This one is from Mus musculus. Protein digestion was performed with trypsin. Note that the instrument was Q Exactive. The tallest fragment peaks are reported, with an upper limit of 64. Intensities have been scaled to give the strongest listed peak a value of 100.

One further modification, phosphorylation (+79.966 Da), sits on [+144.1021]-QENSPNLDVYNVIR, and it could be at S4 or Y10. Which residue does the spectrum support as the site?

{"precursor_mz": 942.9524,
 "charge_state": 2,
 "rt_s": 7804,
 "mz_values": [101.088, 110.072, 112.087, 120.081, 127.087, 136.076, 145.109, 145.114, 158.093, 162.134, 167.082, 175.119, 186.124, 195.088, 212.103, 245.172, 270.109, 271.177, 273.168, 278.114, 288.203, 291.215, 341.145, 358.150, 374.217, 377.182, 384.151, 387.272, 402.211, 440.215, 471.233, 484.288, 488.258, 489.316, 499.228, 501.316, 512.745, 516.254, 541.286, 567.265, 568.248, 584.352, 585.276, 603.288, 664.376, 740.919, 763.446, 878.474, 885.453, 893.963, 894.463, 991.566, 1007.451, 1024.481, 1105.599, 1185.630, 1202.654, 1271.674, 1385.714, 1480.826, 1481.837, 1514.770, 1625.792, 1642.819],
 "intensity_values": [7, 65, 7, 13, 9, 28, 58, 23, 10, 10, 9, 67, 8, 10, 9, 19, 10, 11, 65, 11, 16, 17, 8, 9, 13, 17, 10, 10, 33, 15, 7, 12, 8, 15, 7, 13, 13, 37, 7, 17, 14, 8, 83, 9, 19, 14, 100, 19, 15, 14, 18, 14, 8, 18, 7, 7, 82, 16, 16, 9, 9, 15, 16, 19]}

Compatible with y6 at 763.446, y7 at 878.474 and y10 at 1202.654: S4. Not compatible: Y10. The modification is located at S4, i.e. [+144.1021]-QENS[+79.9663]PNLDVYNVIR.

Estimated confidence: 0.99
Annotation:
* 112.087 = imm R-NH3
* 136.076 = imm Y
* 145.109 = cleaved tag
* 158.093 = y1-NH3
* 175.119 = y1
* 212.103 = int(PN)
* 245.172 = a1
* 271.177 = y2-NH3
* 273.168 = b1
* 278.114 = int(YN)
* 288.203 = y2
* 374.217 = a2
* 377.182 = int(VYN)
* 387.272 = y3
* 402.211 = b2
* 440.215 = int(PNLD)
* 484.288 = y4-NH3
* 488.258 = a3
* 499.228 = b3-NH3
* 501.316 = y4
* 516.254 = b3
* 585.276 = b4-H3PO4
* 664.376 = y5
* 763.446 = y6
* 878.474 = y7
* 893.963 = precursor-H3PO4²⁺
* 894.463 = precursor-H3PO4²⁺ M+1
* 991.566 = y8
* 1024.481 = b8-H3PO4
* 1105.599 = y9
* 1185.630 = y10-NH3
* 1202.654 = y10
* 1271.674 = y11-H3PO4
* 1385.714 = y12-H3PO4
* 1514.770 = y13-H3PO4